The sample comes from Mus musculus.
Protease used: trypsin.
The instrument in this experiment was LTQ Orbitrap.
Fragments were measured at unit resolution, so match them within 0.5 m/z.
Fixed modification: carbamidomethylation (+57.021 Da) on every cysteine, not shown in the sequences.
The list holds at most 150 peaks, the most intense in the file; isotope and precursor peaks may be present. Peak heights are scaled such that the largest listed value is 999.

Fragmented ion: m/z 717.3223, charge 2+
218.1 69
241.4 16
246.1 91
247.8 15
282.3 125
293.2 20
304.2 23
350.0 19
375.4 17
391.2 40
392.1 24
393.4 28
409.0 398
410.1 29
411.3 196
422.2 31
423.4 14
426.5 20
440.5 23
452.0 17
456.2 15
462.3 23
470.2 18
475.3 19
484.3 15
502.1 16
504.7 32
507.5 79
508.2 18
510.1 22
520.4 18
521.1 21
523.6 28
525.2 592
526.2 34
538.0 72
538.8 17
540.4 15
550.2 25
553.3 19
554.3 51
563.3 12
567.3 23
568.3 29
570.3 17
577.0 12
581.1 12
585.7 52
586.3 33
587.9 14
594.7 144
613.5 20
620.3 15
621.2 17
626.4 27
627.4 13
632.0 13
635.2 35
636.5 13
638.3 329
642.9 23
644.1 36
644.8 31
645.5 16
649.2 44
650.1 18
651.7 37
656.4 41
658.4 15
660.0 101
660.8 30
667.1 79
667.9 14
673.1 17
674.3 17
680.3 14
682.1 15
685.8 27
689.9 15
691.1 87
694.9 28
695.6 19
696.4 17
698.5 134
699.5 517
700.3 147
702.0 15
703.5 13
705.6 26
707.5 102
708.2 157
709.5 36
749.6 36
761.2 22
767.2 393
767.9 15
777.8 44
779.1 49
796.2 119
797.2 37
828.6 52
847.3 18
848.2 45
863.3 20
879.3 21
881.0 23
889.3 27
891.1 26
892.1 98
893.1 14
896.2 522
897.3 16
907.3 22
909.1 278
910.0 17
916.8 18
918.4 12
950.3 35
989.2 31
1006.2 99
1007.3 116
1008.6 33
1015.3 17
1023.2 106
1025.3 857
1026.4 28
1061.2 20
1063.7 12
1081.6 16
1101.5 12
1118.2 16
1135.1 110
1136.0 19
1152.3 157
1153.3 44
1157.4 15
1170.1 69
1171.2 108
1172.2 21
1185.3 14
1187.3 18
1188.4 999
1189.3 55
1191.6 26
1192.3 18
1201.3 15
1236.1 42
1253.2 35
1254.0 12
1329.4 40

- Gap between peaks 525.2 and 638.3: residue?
  The spacing comes out at 113.1. That corresponds to leucine or isoleucine (L/I), residue mass 113.1.

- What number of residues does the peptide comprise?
  The peptide has 11 residues.

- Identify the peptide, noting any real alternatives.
  1. NMYEEEINETR[Label:13C(6)] [secure, 99%]

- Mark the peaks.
  246.1 b2 | 409.0 b3 | 410.1 b3 isotope | 411.3 y3 | 510.1 a4 | 521.1 b4-NH3 | 525.2 y4 | 526.2 y4 isotope | 538.0 b4 | 538.8 b4 isotope | 594.7 y9++ | 638.3 y5 | 649.2 b5-H2O | 660.0 y10++ | 667.1 b5 | 667.9 b5 isotope | 708.2 parent-H2O++ | 767.2 y6 | 779.1 b6-NH3 | 796.2 b6 | 797.2 b6 isotope | 879.3 y7-NH3 | 891.1 b7-H2O | 892.1 b7-NH3 | 893.1 b7-NH3 isotope | 896.2 y7 | 897.3 y7 isotope | 909.1 b7 | 910.0 b7 isotope | 1006.2 b8-NH3 | 1007.3 y8-H2O | 1023.2 b8 | 1025.3 y8 | 1026.4 y8 isotope | 1152.3 b9 | 1153.3 b9 isotope | 1171.2 y9-NH3 | 1172.2 y9-NH3 isotope | 1188.4 y9 | 1189.3 y9 isotope

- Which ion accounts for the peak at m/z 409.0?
  The m/z 409.0 peak is b3, meaning the first 3 residues (NMY), charge 1+.

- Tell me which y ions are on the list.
  y3, y4, y5, y6, y7, y8, y9 and y10.